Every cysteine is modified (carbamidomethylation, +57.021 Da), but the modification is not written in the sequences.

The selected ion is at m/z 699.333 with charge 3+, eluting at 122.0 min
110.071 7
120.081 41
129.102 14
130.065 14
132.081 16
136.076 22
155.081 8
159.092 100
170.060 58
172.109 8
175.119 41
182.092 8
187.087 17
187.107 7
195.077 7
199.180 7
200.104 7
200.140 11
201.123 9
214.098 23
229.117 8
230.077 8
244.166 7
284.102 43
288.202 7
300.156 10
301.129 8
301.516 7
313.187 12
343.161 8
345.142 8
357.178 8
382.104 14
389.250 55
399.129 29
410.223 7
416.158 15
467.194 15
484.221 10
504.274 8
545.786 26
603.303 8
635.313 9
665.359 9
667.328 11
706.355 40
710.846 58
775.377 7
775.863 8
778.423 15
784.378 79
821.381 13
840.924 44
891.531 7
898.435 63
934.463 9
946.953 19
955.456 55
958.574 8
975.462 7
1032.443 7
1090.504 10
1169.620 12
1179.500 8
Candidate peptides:
#1 WNDLFSQDRLDAMDTLR (confidence 0.99)
Modifications: none
Molecular formula: C90H138N26O30S
Explained intensity: 66%
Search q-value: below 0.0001
Observed mass: 2094.977 Da
Order not shown by the fragments: none
Marked peaks:
Imm-F 120.081
Imm-W 159.092
y1 175.119
DL-CO internal 201.123
DL internal 229.117
ND internal 230.077
b2-NH3 284.102
y2 288.202
LDA internal 300.156
b2 301.129
NDL internal 343.161
y3 389.250
b3-NH3 399.129
b3 416.158
y4 504.274
y9^2 545.786
y10^2 603.303
y5 635.313
y11^2 667.328
y6 706.355
y12^2 710.846
y13-H2O^2 775.377
y13-NH3^2 775.863
y13^2 784.378
y7 821.381
y14^2 840.924
y15^2 898.435
y8 934.463
y16^2 955.456

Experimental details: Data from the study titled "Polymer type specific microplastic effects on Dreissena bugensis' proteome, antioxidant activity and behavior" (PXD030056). The sample was sourced from Dreissena rostriformis bugensis. Sample conditions: material: digestive gland. The enzyme used for digestion was trypsin. Analysis was carried out on Q Exactive HF-X.